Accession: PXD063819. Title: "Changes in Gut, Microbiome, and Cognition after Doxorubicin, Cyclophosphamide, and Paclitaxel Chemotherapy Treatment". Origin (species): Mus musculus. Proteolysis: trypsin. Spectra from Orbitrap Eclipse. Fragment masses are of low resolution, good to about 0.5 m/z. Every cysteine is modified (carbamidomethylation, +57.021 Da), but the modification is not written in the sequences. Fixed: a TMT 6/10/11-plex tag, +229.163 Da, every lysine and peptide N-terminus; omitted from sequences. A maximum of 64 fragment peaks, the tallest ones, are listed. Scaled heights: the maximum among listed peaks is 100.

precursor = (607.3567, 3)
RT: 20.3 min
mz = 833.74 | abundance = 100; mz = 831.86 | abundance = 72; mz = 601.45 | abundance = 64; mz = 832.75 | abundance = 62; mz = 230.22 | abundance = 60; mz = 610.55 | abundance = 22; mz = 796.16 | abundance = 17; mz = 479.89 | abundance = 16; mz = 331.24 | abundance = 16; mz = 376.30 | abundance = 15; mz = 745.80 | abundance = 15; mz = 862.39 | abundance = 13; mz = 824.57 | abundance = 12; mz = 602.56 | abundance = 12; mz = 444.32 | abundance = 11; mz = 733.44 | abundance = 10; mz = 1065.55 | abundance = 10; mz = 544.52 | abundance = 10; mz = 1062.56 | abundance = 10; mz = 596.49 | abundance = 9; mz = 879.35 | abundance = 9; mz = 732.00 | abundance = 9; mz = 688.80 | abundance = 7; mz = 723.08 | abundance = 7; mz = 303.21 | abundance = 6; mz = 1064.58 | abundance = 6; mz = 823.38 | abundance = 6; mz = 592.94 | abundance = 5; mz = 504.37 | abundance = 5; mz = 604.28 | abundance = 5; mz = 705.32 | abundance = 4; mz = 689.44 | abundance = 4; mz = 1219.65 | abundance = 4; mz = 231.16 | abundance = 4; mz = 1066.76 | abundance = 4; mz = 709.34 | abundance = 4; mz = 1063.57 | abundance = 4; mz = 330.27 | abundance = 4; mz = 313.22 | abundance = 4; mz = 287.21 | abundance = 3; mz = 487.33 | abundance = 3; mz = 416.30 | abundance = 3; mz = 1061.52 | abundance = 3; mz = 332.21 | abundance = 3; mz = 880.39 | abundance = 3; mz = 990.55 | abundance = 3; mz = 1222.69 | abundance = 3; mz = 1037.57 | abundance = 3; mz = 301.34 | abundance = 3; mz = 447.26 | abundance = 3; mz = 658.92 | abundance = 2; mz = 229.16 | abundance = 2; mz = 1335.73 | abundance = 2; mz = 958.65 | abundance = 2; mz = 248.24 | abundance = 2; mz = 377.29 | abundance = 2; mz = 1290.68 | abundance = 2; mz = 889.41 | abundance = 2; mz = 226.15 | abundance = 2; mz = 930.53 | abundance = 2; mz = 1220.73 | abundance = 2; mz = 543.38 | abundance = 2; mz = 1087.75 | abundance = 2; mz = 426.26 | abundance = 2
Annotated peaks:
376.30 → y1 +K
504.37 → y2 +Q
601.45 → y3 +P
301.34 → y3^2
958.65 → y4 +K
479.89 → y4^2
1087.75 → y5 +E
544.52 → y5^2
745.80 → y8^2 +LCE
331.24 → b1 +T
444.32 → b2 +L
604.28 → b3 +C
733.44 → b4 +E
862.39 → b5 +E
1219.65 → b6 +K
610.55 → b6^2
658.92 → b7^2 +P
723.08 → b8^2 +Q
487.33 → y2-17
303.21 → a1
416.30 → a2
377.29 → y1 M+1
602.56 → y3 M+1
1220.73 → b6 M+1
Putative peptide: TLCEEKPQK
Reliability: 99%
Mass error: +0.0 ppm
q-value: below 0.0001
Protein: Ly6/PLAUR domain-containing protein 8 (Lypd8, Q9D7S0)
Protein positions: 130-138
Order not fixed by the main ion series: none